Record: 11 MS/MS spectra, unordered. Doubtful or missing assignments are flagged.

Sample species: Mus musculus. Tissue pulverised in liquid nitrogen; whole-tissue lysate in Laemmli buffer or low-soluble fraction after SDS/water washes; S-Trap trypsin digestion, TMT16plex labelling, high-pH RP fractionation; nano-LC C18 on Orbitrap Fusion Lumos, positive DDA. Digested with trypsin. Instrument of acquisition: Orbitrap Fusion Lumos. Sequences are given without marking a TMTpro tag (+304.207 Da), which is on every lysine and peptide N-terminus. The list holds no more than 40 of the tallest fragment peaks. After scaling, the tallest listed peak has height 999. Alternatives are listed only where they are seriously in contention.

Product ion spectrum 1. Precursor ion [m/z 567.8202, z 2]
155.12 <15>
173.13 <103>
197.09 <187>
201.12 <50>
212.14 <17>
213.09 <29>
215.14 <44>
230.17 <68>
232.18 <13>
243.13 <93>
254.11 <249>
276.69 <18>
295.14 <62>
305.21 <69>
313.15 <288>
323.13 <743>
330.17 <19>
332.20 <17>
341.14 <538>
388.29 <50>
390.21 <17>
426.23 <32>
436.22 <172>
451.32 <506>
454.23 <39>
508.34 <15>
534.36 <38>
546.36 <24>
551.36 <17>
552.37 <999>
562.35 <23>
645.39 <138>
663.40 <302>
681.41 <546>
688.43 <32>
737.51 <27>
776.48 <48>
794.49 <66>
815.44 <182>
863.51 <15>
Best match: unknown

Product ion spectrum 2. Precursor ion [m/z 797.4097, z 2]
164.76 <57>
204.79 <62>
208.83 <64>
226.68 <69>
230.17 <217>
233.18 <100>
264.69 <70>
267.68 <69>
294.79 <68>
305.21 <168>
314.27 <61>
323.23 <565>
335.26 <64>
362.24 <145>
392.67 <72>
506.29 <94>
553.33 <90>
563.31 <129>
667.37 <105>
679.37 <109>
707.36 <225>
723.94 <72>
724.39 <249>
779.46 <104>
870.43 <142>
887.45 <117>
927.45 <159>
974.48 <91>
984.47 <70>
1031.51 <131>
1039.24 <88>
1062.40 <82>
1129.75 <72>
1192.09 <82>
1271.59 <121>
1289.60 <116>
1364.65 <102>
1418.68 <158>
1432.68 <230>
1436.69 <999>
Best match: unassigned

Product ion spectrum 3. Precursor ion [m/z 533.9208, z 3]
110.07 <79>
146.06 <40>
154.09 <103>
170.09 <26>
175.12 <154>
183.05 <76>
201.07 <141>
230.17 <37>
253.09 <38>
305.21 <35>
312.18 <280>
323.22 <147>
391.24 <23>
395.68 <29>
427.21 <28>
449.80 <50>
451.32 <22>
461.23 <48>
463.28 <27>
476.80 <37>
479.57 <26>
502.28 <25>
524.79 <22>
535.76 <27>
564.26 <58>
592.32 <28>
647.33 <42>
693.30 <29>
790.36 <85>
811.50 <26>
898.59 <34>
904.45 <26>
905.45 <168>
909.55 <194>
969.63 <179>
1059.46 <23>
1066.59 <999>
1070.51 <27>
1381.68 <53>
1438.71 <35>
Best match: no peptide assigned

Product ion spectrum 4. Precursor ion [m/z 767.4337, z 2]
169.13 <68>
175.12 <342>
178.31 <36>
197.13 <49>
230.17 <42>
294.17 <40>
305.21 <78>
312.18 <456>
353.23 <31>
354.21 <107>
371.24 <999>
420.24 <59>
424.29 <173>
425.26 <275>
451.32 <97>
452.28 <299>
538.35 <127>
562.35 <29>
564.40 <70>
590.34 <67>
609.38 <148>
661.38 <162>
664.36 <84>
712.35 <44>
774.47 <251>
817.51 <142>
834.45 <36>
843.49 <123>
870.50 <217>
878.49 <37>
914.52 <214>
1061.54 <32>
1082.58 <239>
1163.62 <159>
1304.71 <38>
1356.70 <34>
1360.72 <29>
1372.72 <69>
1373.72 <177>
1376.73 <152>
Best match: FPDTLLGDPVR
Match confidence: leaning
Interpreted peaks: internal PV-CO = 169.13; y1 = 175.12; internal PV = 197.13; cleaved tag = 305.21; y3-H2O = 353.23; y3-NH3 = 354.21; y3 = 371.24; a1 = 424.29; b1 = 452.28; b3 = 664.36; y8 = 870.50; b5 = 878.49; y10 = 1082.58; b8 = 1163.62

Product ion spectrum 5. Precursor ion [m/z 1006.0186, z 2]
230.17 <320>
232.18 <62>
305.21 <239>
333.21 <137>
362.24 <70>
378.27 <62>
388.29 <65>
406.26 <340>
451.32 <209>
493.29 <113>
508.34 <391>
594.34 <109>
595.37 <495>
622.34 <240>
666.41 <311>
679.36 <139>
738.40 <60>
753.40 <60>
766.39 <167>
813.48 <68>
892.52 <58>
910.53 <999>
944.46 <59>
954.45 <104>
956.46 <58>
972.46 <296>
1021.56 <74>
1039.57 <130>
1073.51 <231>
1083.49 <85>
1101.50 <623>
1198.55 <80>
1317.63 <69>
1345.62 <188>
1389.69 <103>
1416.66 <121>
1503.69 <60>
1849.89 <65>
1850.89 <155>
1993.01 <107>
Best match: no peptide assigned

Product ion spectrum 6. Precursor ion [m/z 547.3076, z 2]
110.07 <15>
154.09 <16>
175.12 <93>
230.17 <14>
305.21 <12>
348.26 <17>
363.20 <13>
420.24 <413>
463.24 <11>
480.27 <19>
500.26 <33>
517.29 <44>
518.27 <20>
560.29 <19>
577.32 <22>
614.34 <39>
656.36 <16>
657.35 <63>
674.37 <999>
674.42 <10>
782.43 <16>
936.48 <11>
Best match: DPPPAHR
Match confidence: fairly confident
Formula: C42[13C]7H77N13[15N]2O13
Theoretical neutral mass: 1092.6001 Da
Mass error: +0.5 ppm
Protein: Mitochondrial carrier homolog 1 (Mtch1, Q791T5)
Interpreted peaks: H immonium = 110.07; y1 = 175.12; cleaved tag = 305.21; internal PPPA = 363.20; b1 = 420.24; y4-NH3 = 463.24; y4 = 480.27; internal PPPAH = 500.26; b2 = 517.29; y5-NH3 = 560.29; y5 = 577.32; b3 = 614.34; y6-NH3 = 657.35; y6 = 674.37; b5 = 782.43

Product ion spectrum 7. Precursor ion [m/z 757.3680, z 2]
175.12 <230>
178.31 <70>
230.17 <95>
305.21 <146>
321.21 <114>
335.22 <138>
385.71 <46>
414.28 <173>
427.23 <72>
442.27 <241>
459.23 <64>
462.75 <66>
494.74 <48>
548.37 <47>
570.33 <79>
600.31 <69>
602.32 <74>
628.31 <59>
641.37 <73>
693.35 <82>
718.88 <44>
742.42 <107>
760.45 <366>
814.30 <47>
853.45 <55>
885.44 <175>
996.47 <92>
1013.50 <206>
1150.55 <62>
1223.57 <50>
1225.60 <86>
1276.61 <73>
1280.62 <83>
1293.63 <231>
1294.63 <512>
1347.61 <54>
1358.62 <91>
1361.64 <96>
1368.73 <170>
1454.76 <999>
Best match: no peptide assigned

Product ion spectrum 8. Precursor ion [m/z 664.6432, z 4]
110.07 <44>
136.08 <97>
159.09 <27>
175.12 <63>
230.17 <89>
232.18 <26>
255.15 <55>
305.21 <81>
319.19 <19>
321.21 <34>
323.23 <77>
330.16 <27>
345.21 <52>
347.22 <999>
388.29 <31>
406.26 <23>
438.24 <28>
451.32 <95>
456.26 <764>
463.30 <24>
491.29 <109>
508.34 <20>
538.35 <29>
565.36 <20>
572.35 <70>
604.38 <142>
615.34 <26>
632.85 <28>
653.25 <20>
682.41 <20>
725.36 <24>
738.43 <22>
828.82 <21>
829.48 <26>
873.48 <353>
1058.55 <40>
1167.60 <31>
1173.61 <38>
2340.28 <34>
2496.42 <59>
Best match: no reliable match

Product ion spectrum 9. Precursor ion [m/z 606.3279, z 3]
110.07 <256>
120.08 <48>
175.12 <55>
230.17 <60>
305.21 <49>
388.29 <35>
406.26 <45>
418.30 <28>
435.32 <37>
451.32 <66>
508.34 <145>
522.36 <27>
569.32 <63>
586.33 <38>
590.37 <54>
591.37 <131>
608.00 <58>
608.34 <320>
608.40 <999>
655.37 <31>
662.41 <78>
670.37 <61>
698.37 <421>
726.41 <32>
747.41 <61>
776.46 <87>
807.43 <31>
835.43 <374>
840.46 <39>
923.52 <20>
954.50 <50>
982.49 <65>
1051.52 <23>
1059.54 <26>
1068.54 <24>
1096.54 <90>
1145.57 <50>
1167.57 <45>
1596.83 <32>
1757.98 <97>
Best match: no peptide assigned

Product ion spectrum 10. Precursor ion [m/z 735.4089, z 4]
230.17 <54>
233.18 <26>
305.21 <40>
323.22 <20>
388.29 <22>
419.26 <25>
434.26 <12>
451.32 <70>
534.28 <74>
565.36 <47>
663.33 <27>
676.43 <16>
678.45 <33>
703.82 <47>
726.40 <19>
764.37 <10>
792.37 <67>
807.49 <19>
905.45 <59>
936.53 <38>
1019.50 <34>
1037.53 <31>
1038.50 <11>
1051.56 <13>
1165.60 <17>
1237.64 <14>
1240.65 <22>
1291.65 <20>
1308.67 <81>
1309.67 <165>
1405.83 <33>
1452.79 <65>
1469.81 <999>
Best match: none found

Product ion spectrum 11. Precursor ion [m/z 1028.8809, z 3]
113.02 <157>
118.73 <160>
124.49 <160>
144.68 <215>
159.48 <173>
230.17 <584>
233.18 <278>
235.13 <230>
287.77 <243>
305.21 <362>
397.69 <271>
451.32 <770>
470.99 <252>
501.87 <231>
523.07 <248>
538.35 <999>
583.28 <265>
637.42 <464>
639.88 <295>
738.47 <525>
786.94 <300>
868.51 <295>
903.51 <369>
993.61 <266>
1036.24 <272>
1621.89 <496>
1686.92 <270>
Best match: unknown